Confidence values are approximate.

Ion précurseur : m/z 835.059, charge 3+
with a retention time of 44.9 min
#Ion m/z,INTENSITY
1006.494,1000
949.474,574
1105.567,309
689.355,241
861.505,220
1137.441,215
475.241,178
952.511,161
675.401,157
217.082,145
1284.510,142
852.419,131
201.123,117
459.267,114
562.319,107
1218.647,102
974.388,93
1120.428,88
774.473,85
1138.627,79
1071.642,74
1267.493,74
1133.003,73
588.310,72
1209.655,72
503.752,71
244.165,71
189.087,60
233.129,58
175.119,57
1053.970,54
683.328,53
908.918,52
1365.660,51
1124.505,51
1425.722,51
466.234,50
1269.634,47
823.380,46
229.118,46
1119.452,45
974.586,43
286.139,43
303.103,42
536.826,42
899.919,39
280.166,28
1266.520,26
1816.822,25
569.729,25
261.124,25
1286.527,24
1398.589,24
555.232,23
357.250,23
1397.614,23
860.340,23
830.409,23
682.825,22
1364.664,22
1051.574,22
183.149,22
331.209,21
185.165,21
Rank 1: VTGDEWGDNYFLVGPYTEQGVR with an M+1 precursor (high)
Modifications: none | Chemical formula: C113H160N28O37 | Theoretical neutral mass: 2501.1499 Da | Share of listed intensity explained: 62% | Cleavages seen: 14 of 21 | From protein: Glycogen [starch] synthase, muscle (GYS1, P13807) | Order not fixed by the main ion series: V1-T2, G3-D8, G20-V21
Matched peaks:
ion	m/z
y1	175.119
b2	201.123
int PY-CO	233.129
int PY	261.124
y3	331.209
y4	459.267
y8-H2O^2+	466.234
y8^2+	475.241
y9^2+	503.752
y5	588.310
y6	689.355
y7	852.419
b8	860.340
y8	949.474
b9	974.388
y9	1006.494
y10	1105.567
b10-NH3	1120.428
b10	1137.441
y11	1218.647
b11-H2O	1266.520
b11-NH3	1267.493
b11	1284.510
b12	1397.614

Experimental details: Sample: Homo sapiens. Conditions of this sample: run type: fraction series; strain: MHCC97H; material: cells; health: hepatocellular carcinoma; method: Q Exactive, data-dependent LC-MS/MS; fraction: fraction 6. These are HCD spectra.